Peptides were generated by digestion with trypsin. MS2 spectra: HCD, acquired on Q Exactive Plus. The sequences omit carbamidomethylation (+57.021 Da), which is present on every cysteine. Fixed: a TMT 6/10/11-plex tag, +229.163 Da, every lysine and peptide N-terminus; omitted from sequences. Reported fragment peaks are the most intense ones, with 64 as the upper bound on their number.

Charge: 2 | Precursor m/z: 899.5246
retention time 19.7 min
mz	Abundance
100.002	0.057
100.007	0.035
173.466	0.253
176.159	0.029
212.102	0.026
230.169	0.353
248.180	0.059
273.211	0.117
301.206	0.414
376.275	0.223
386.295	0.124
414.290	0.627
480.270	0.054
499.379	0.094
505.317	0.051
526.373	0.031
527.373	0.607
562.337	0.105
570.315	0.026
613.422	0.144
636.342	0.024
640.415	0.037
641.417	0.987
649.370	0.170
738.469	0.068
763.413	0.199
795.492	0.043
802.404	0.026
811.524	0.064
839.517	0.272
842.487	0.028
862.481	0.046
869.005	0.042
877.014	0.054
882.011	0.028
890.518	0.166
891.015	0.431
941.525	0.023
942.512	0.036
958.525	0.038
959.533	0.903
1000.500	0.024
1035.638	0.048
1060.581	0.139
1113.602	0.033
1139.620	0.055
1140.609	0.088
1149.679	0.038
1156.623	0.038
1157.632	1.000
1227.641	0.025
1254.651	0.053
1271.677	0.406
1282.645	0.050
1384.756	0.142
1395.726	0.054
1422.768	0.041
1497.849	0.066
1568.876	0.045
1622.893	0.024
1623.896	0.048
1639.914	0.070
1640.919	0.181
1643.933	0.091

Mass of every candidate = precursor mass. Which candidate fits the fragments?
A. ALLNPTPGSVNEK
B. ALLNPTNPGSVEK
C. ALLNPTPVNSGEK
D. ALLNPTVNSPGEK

Option: C; peptide: ALLNPTPVNSGEK. Matches among the b and y ions: 18 for A, 17 for B, 23 for C and 18 for D.

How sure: almost certain
Matched peaks: 376.28 -> y1, 505.32 -> y2, 562.34 -> y3, 649.37 -> y4, 763.41 -> y5, 862.48 -> y6, 959.53 -> y7, 480.27 -> y7^2, 1060.58 -> y8, 1157.63 -> y9, 1271.68 -> y10, 636.34 -> y10^2, 1384.76 -> y11, 1497.85 -> y12, 301.21 -> b1, 414.29 -> b2, 527.37 -> b3, 641.42 -> b4, 738.47 -> b5, 839.52 -> b6, 1035.64 -> b8, 1149.68 -> b9, 1422.77 -> b12, 941.53 -> y7-H2O, 942.51 -> y7-NH3, 1139.62 -> y9-H2O, 1140.61 -> y9-NH3, 570.32 -> y9-H2O^2, 1254.65 -> y10-NH3, 273.21 -> a1, 386.30 -> a2, 499.38 -> a3, 613.42 -> a4, 811.52 -> a6, 890.52 -> precursor-H2O^2, 891.02 -> precursor-NH3^2, 212.10 -> int. NP, 230.17 -> tag ion